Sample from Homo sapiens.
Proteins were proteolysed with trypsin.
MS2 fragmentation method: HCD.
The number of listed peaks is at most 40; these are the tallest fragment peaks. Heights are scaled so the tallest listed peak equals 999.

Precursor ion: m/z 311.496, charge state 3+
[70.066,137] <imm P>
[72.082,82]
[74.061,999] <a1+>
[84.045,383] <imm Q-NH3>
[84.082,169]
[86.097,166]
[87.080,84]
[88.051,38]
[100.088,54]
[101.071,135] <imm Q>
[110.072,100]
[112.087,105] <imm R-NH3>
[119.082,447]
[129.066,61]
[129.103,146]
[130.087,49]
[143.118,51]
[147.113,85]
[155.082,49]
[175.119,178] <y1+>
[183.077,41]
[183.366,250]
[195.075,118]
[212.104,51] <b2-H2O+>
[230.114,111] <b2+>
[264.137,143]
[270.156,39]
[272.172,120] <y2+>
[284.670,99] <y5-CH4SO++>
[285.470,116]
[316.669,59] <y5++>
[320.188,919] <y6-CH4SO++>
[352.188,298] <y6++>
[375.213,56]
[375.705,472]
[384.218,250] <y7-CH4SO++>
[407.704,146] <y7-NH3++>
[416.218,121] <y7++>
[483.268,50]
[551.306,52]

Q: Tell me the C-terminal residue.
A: Arginine (R)

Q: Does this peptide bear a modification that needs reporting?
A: Yes. Reportable: oxidation on M5.

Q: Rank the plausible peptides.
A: TQAGM(+15.99)RPR, 0.99

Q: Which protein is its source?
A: Collagen alpha-1(XII) chain (COL12A1, Q99715), residues 1292 to 1299.

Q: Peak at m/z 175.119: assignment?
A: The ion y1+ gives the peak at m/z 175.119; it corresponds to the last residue (R), charge 1+.

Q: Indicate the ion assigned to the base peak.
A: The ion observed at m/z 74.061 is a1+. It represents the first residue (T), charge 1+, minus CO.